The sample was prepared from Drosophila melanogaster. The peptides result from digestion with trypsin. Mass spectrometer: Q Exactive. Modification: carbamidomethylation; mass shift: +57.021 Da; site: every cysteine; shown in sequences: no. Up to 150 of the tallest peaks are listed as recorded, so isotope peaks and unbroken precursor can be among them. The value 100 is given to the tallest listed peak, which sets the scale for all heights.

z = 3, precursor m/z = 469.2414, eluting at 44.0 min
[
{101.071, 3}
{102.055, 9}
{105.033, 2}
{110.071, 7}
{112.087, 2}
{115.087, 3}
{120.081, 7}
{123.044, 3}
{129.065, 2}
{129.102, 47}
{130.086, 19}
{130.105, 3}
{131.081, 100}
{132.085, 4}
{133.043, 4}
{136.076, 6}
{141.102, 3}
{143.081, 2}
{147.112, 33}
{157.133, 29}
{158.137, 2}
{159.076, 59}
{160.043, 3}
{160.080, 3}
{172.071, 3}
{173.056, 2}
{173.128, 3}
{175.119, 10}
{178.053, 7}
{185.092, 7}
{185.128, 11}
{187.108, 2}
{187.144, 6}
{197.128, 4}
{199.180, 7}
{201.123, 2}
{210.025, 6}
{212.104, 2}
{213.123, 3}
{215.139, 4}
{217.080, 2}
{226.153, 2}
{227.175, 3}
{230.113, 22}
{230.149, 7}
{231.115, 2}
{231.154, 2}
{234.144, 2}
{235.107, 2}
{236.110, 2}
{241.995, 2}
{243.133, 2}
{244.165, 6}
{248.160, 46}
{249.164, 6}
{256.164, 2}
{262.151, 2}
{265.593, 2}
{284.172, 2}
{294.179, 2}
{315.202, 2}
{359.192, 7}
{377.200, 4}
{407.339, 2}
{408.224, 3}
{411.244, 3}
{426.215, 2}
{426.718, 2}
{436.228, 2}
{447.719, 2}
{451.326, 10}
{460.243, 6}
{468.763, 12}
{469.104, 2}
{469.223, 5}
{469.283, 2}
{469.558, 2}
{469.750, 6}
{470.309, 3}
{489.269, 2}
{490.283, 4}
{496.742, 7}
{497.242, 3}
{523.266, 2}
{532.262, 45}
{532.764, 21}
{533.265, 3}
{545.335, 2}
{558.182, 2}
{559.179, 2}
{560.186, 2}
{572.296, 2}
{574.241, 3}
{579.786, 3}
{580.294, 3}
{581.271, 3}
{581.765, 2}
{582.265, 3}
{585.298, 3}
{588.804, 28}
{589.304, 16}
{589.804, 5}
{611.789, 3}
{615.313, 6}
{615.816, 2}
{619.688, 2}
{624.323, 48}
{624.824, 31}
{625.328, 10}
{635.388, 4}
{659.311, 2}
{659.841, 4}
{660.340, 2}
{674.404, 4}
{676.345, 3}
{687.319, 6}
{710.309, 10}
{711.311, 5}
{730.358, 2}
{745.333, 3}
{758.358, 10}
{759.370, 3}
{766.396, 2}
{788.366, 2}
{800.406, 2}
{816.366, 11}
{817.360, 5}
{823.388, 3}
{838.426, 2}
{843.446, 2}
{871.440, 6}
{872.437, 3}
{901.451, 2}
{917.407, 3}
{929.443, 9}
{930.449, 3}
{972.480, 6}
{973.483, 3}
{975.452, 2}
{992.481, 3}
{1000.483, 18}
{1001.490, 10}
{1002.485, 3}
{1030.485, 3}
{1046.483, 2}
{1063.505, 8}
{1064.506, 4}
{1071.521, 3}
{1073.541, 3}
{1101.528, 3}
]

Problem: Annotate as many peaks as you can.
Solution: y1 +K 147.112; y2 +T 248.160; y3 +E 377.200; y4 +I 490.283; y6 +GE 676.345; y8 +CR 992.481; y8^2 496.742; y9^2 +A 532.262; y10^2 +I 588.804; y11^2 +A 624.323; y12^2 +A 659.841; b2 +SA 159.076; b3 +A 230.113; b7 730.358; b11^2 579.786; y1-H2O 129.102; y1-NH3 130.086; y2-H2O 230.149; y3-H2O 359.192; y8-NH3 975.452; y9-NH3 1046.483; y11-H2O^2 615.313; b3-H2O 212.104; a2 131.081; int. AA-CO 115.087; int. AA 143.081; int. AI-CO 157.133; int. AI 185.128; int. EI-CO 215.139; int. EI 243.133; int. AAI 256.164; Imm-E 102.055; Imm-R-NH3 112.087; Imm-C(cam) 133.043; y1-H2O+i 130.105; a2+i 132.085; int. AI-CO+i 158.137; b2+i 160.080; b3+i 231.115; y2-H2O+i 231.154; y2+i 249.164; y8^2+i 497.242; y9^2+i 532.764; y9^2+2i 533.265; y10^2+i 589.304; y10^2+2i 589.804; y11-H2O^2+i 615.816; y11^2+i 624.824; y11^2+2i 625.328; y12^2+i 660.340

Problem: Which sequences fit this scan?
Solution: SAAIACRGEIETK (0.99)

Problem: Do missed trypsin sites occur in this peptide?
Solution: 1 (after R7).

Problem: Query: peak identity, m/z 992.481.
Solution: The peak at m/z 992.481 comes from y8, that is, the last 8 residues (CRGEIETK), charge 1+.